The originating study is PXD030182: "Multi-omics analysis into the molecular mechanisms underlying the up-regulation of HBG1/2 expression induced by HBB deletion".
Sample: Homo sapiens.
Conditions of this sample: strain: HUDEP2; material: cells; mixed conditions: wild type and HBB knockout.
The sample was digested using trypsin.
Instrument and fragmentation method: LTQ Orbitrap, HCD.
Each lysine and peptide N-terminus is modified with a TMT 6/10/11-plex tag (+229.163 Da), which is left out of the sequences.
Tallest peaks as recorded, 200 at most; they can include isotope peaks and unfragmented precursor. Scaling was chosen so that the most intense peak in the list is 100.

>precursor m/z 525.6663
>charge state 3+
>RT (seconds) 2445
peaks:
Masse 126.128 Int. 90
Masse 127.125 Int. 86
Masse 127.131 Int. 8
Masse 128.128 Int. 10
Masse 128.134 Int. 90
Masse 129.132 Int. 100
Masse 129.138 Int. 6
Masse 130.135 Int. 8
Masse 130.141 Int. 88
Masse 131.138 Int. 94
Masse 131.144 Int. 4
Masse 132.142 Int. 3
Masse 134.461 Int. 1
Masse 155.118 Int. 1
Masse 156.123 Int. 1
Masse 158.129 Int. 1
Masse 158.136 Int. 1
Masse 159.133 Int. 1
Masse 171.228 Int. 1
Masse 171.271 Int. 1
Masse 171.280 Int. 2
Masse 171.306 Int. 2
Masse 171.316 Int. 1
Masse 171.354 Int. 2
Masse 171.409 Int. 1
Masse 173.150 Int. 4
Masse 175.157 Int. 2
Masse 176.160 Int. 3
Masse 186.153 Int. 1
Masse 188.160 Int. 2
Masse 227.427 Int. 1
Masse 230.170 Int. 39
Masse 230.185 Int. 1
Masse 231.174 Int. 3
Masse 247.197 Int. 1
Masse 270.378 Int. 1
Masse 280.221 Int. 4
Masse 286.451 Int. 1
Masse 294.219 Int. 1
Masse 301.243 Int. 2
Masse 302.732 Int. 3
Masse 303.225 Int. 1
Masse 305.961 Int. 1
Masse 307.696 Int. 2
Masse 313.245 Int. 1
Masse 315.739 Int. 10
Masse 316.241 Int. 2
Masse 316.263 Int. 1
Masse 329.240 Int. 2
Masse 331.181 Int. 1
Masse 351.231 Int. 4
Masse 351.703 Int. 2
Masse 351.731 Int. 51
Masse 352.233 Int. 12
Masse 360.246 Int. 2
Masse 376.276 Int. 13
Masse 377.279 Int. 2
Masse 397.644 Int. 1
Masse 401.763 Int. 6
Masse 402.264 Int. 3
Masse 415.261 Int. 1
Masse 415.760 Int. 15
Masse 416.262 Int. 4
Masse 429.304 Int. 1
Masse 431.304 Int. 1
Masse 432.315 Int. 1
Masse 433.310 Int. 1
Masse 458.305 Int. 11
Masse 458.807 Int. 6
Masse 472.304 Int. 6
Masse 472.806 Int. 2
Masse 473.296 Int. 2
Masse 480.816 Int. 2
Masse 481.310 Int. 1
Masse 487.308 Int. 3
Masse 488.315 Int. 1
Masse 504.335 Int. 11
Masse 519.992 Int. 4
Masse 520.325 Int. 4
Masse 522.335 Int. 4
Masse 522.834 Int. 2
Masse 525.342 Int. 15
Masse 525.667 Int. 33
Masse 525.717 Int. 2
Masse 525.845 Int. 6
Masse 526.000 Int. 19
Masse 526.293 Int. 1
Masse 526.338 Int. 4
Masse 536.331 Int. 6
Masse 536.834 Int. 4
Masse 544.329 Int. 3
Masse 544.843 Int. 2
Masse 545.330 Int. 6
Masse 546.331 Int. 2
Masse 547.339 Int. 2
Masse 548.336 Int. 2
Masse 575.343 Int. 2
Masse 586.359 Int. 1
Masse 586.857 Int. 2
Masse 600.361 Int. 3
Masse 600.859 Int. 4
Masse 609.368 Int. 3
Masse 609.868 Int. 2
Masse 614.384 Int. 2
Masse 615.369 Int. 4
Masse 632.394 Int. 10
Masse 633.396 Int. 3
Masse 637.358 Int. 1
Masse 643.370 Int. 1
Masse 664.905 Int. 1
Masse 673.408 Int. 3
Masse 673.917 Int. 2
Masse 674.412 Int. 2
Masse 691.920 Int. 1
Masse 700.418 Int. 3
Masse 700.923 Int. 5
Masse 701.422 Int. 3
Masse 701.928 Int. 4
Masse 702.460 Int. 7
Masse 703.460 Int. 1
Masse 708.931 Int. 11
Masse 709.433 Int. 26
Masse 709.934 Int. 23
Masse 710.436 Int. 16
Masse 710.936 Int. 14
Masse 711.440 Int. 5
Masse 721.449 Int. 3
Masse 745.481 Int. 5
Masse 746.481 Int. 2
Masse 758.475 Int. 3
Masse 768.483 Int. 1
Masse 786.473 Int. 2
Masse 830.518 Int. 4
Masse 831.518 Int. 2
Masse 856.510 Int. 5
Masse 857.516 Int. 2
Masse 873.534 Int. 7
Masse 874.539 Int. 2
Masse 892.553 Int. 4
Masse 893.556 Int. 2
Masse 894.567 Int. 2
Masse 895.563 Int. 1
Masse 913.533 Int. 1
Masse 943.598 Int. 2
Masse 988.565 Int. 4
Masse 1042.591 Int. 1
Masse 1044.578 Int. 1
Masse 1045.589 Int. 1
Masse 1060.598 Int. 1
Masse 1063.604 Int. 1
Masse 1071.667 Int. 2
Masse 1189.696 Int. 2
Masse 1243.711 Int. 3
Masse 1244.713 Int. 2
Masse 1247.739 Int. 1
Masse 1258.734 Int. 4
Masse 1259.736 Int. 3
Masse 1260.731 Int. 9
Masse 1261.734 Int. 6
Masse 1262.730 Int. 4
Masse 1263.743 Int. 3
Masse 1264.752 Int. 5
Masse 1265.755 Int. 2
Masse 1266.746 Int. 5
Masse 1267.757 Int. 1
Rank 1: KDQLQQK - 99%
Chemical formula: C61[13C]12H126N15[15N]3O19
Mass error: +0.7 ppm
Intensity explained: 71%
Cleavages seen: 6 of 6
Precursor neutral mass: 1573.977 Da
Residues whose order the peaks leave open: none
Fragment matches:
129.13	reporter ion
131.14	reporter ion
128.13	reporter ion
126.13	reporter ion
130.14	reporter ion
127.13	reporter ion
351.73	b2^2+
230.17	tag ion
525.67	precursor^3+
526.00	precursor^3+ 13C
415.76	b3^2+
376.28	y1
352.23	b2^2+ 13C
504.34	y2
128.13	reporter ion
632.39	y3
130.14	reporter ion
127.13	reporter ion
873.53	y5
702.46	b2
472.30	b4^2+
536.33	b5^2+
129.14	reporter ion
745.48	y4
856.51	y5-17
615.37	y3-17
536.83	b5^2+ 13C
830.52	b3
519.99	precursor-17^3+
526.34	precursor^3+ 13C2
988.57	y6
520.33	precursor-17^3+ 13C
416.26	b3^2+ 13C
131.14	reporter ion
600.86	b6^2+ 13C
633.40	y3 13C
132.14	reporter ion 13C
487.31	y2-17
600.36	b6^2+
231.17	tag ion 13C
831.52	b3 13C
874.54	y5 13C
1071.67	b5
377.28	y1 13C
614.38	y3-18
857.52	y5-17 13C
472.81	b4^2+ 13C
746.48	y4 13C
943.60	b4
488.32	y2-17 13C
703.46	b2 13C
294.22	b1^2+